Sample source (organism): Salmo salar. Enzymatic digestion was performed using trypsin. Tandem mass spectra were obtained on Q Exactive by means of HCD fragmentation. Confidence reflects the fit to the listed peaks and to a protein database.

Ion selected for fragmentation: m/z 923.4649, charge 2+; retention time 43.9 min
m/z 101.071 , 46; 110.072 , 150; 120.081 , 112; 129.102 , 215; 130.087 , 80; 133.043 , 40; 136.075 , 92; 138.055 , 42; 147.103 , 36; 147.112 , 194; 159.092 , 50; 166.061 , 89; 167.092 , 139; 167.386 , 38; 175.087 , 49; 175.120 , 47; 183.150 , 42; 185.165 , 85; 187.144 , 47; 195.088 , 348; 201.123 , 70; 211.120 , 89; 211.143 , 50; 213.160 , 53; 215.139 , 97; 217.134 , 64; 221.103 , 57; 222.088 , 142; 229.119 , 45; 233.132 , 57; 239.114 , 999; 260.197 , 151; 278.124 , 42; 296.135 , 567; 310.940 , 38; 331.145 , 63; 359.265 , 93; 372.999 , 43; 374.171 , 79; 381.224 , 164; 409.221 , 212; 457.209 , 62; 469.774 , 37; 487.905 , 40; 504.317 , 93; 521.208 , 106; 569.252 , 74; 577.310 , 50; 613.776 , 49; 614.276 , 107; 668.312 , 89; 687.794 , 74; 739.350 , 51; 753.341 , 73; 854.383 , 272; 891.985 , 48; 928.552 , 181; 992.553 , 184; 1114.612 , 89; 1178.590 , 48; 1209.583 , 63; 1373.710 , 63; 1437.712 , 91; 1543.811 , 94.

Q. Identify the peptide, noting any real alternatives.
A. THGIC[Carbamidomethyl]VADPFEM[Oxidation]IVLK (prob. 99%)

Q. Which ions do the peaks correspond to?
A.
Imm-H	110.072
Imm-F	120.081
y1-H2O+	129.102
y1-NH3+	130.087
Imm-C(cam)	133.043
y1+	147.112
int HG-CO	167.092
int IV-CO	185.165
int HG	195.088
a2+	211.120
int IV	213.160
b2-H2O+	221.103
b2+	239.114
y2+	260.197
b3-H2O+	278.124
b3+	296.135
int GIC[Carbamidomethyl]	331.145
y3+	359.265
int PFE	374.171
a4+	381.224
b4+	409.221
int PFEM[Oxidation]	521.208
b5+	569.252
b11++	614.276
b6+	668.312
b12++	687.794
b7+	739.350
b8+	854.383
y8-CH4SO+	928.552
y8+	992.553
y10-CH4SO+	1114.612
y12-CH4SO+	1373.710
y12+	1437.712
y14-CH4SO+	1543.811